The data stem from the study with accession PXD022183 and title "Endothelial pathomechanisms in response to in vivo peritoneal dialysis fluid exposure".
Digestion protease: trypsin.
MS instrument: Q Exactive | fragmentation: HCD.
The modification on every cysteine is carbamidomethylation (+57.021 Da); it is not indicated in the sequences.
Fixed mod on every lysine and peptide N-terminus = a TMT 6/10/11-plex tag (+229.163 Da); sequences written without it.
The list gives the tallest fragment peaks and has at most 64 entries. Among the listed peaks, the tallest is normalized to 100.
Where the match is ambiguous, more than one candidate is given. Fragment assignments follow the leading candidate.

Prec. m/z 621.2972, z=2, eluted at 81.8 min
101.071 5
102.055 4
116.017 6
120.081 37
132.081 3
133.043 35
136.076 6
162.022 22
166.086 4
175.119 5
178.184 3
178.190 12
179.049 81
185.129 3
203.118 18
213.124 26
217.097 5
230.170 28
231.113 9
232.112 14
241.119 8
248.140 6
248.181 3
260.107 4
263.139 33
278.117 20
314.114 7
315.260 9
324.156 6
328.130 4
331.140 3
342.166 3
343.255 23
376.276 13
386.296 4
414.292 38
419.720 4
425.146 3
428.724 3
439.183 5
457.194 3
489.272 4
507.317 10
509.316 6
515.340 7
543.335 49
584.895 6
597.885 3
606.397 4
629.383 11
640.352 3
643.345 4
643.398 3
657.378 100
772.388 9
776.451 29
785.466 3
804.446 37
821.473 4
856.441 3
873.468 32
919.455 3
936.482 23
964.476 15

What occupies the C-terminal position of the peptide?
Residue: cysteine (C).

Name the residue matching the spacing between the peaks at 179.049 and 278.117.
The difference is 99.068, which corresponds to valine (V), residue mass 99.068.

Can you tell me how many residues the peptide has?
Peptide length = 8 residues.

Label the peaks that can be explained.
179.049 (y1), 278.117 (y2), 343.255 (b1), 414.292 (b2), 543.335 (b3), 657.378 (b4), 804.446 (b5), 964.476 (b6), 260.107 (y2-18), 640.352 (b4-17), 315.260 (a1), 386.296 (a2), 515.340 (a3), 629.383 (a4), 776.451 (a5), 936.482 (a6), 102.055 (immonium E), 120.081 (immonium F), 133.043 (immonium C(cam)), 230.170 (intact tag)

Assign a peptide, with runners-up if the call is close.
LAENFCVC (high)

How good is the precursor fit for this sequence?
Calculated m/z 621.2964 implies an error of +1.2 ppm.